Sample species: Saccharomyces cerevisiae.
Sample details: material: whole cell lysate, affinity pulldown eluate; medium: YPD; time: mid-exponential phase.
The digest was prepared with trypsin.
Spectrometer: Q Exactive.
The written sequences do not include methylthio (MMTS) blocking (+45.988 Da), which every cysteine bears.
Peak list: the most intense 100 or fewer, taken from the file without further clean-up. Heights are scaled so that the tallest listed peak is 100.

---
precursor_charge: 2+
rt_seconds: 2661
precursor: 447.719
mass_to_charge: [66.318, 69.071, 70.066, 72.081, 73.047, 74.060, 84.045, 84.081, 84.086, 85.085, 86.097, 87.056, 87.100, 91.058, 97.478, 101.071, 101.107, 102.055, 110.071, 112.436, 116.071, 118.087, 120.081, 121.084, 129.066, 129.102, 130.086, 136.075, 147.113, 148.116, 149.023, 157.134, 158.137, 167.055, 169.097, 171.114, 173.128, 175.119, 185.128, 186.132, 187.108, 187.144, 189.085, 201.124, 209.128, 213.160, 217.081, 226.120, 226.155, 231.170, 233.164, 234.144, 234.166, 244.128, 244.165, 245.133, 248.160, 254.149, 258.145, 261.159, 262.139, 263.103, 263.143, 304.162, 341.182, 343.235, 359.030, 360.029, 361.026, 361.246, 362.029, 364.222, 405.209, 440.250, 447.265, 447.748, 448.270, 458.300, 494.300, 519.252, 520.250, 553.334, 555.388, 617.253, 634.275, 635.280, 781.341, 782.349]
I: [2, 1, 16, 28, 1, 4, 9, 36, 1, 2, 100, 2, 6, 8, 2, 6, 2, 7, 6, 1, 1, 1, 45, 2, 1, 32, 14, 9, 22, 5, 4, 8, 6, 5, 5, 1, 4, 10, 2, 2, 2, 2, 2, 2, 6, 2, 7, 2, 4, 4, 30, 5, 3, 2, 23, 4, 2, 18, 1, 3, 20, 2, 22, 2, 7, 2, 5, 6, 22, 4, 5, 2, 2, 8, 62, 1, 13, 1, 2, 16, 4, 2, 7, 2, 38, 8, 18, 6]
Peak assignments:
mz,ion
175.12,y1
304.16,y2
405.21,y3
519.25,y4
634.28,y5
781.34,y6
261.16,b2
617.25,y5-NH3
233.16,a2
74.06,immonium T
84.05,immonium E-H2O
86.10,immonium L/I
87.06,immonium N
102.06,immonium E
120.08,immonium F
87.10,immonium L/I 13C
121.08,immonium F 13C
234.17,a2 13C
635.28,y5 13C
782.35,y6 13C
ID: LFDNTER
Estimated confidence: 0.99
PTMs: none | Intensity explained: 38% | Bond coverage: 6 of 6 | Neutral mass: 893.423 Da | Stretches of unproven order: none